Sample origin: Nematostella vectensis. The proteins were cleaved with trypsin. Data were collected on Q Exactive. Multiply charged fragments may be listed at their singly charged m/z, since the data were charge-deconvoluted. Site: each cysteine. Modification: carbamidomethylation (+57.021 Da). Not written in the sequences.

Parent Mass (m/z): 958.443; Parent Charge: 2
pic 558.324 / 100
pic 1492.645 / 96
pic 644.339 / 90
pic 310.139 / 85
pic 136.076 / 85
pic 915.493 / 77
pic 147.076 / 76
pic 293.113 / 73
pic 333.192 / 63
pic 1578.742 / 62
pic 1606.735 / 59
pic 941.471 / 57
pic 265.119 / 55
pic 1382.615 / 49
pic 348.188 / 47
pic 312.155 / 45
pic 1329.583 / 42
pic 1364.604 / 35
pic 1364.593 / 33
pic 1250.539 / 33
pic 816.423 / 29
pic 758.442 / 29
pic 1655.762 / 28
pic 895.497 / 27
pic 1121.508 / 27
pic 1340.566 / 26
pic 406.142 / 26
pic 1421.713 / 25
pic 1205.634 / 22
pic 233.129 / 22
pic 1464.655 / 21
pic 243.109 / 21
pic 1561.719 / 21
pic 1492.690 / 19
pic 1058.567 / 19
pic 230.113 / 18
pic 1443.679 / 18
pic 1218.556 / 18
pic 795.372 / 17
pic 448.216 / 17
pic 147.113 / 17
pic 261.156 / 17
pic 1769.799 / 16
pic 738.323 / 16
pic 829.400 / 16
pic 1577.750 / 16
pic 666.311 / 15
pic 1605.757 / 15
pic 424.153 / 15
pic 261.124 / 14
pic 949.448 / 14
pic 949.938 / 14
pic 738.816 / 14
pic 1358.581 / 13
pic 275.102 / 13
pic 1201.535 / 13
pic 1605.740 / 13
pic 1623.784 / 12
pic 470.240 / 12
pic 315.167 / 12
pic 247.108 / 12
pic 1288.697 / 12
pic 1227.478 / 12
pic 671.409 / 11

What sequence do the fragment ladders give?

The precursor appears at m/z 958.443 with charge 2+; its neutral mass is 1914.871 Da.

y ladder as read from the C-terminus, with water plus a proton (19.018) as the base:
y1 147.113: +128.095 = K
y2 261.156: +114.043 = N
y3 348.188: +87.032 = S
y5 558.324: +210.136 = possibly L/I + P
y6 671.409: +113.085 = L/I
y7 758.442: +87.033 = S
y8 895.497: +137.055 = H
y9 1058.567: +163.070 = Y
y10 1205.634: +147.067 = F
y12 1421.713: +216.079 = possibly D + T, or E + S
y14 1623.784: +202.071 = possibly A + M, or D + S
From the end of the y ladder to the whole peptide (MH+): 292.09 = possibly E + Y

b series, N-terminal end first, starting from the mass of a proton (1.007):
b2 293.113: +292.106 = possibly E + Y
b3 424.153: +131.040 = M
b ion 1358.581: +934.428 = a gap, left open
b ion 1769.799: +411.218 = a gap, left open
From: last b ion; to: whole peptide (MH+ - H2O); difference: 128.07 = K

Between the cleavages of b 424.153 and y 1421.713, by the precursor mass: 71.02 = A

Result: [gap 292.106]MA[gap 216.079]FYHSL[gap 210.136]SNK, incomplete where a mass is shown. Each L may be isoleucine.

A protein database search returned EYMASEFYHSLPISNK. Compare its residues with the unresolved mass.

EY weighs 292.106, for the gap of 292.106.
SE weighs 216.075, for the gap of 216.079.
PI weighs 210.137, for the gap of 210.136.
Peptide mass: 1914.882 Da (calculated).

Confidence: 0.90
Matched peaks:
136.076: immonium Y
147.113: y1
261.156: y2
265.119: a2
275.102: b2-H2O
293.113: b2
315.167: int(ISN)
348.188: y3
406.142: b3-H2O
424.153: b3
558.324: y5
671.409: y6
758.442: y7
895.497: y8
949.448: p-H2O++
949.938: p-NH3++
1058.567: y9
1205.634: y10
1227.478: b10-H2O
1340.566: b11-H2O
1358.581: b11
1421.713: y12
1605.757: y14-H2O
1623.784: y14
1769.799: b15